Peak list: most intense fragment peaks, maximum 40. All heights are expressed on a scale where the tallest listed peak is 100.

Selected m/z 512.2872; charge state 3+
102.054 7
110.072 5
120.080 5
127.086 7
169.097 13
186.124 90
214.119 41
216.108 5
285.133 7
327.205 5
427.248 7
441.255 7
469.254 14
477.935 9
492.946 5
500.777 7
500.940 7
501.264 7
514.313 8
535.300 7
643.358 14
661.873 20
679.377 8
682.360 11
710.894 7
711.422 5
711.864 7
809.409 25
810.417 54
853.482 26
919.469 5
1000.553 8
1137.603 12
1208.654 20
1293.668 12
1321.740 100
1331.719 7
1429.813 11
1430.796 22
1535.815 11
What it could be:
1. NVLAHFPLENRPK, 0.99
Modified residues: none; Elemental formula: C70H111N21O18; Mass error: -1.2 ppm; Bond coverage: 8 of 12; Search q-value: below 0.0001
Annotation:
  102.054 imm(E)
  110.072 imm(H)
  120.080 imm(F)
  186.124 a2
  214.119 b2
  285.133 internal HF
  327.205 b3
  427.248 y7^2
  469.254 internal LAHF
  500.777 y8^2
  514.313 y4
  535.300 b5
  643.358 y5
  682.360 b6
  710.894 y12^2
  853.482 y7
  1000.553 y8
  1137.603 y9
  1208.654 y10
  1321.740 y11

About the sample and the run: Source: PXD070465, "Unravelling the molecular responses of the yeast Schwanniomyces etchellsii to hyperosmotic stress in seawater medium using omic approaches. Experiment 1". The sample: organism: Schwanniomyces etchellsii; strain: CECT 11406; material: yeast cells. The proteins underwent trypsin digestion. Spectrometer: TripleTOF 6600+.